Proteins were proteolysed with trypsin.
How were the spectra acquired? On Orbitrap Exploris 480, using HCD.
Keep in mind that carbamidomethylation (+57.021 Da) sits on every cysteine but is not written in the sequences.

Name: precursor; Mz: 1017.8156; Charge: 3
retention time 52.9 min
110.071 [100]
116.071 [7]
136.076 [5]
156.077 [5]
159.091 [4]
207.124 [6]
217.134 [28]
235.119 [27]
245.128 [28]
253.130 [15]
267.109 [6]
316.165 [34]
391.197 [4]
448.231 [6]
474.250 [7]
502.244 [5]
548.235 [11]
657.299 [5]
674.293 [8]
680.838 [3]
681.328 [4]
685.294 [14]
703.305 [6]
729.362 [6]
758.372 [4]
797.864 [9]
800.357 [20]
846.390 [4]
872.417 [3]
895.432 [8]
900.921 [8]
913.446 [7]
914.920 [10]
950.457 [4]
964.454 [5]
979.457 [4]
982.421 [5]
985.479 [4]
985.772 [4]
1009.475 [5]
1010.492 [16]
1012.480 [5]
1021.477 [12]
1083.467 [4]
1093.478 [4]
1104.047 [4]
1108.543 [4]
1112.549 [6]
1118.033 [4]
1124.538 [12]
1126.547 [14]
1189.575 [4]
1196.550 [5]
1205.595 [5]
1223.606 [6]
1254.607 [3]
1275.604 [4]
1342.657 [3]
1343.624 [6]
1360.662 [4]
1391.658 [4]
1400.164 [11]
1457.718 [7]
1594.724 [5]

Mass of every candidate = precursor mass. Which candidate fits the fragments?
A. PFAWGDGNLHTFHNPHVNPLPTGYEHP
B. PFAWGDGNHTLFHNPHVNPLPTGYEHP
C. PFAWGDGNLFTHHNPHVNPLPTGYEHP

B, sequence PFAWGDGNHTLFHNPHVNPLPTGYEHP.

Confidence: confident
Annotation: 110.07 = H immonium, 116.07 = y1, 136.08 = Y immonium, 159.09 = W immonium, 217.13 = a2, 235.12 = y2-18, 245.13 = b2, 253.13 = y2, 267.11 = int. EH, 316.17 = b3, 448.23 = int. NPHV, 474.25 = a4, 502.24 = b4, 548.24 = int. PTGYE, 674.29 = b6, 680.84 = y12^2+, 685.29 = y6-18, 703.31 = y6, 729.36 = y13^2+, 797.86 = b14^2+, 800.36 = y7, 846.39 = b15^2+, 895.43 = y8-18, 913.45 = y8, 914.92 = b16^2+, 964.45 = b17^2+, 982.42 = b9, 1010.49 = y9, 1021.48 = b18^2+, 1083.47 = b10, 1104.05 = y19^2+, 1118.03 = b20-17^2+, 1124.54 = y10, 1126.55 = b20^2+, 1189.58 = y21^2+, 1196.55 = b11, 1205.60 = y11-18, 1223.61 = y11, 1275.60 = y23^2+, 1342.66 = y12-18, 1343.62 = b12, 1360.66 = y12, 1400.16 = b25^2+, 1457.72 = y13, 1594.72 = b14